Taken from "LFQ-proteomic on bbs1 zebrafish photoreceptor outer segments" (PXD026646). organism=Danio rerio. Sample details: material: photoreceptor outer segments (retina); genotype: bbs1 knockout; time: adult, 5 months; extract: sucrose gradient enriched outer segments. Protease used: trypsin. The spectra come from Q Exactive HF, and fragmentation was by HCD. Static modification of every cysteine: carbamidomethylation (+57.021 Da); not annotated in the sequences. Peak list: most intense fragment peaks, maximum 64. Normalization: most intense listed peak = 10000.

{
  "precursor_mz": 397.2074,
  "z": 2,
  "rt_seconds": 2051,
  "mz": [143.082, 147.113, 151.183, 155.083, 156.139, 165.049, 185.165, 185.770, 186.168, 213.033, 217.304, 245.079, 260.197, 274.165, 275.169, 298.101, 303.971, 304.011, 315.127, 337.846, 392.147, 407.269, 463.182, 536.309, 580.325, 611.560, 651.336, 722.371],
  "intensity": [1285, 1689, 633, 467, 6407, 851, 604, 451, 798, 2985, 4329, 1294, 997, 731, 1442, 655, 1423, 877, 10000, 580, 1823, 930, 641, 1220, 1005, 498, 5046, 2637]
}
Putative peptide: AADEFIK (99%)
Calculated monoisotopic mass: 792.4018 Da | Bonds covered: 6 of 6 | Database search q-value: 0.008 | Protein: Gelsolin (gsna, A0A8M9P366) | Species: Danio rerio | Neutral mass: 792.400 Da
Identified fragments: 143.08 [b2+]; 147.11 [y1+]; 260.20 [y2+]; 392.15 [int(DEF)]; 407.27 [y3+]; 463.18 [int(ADEF)]; 536.31 [y4+]; 651.34 [y5+]; 722.37 [y6+]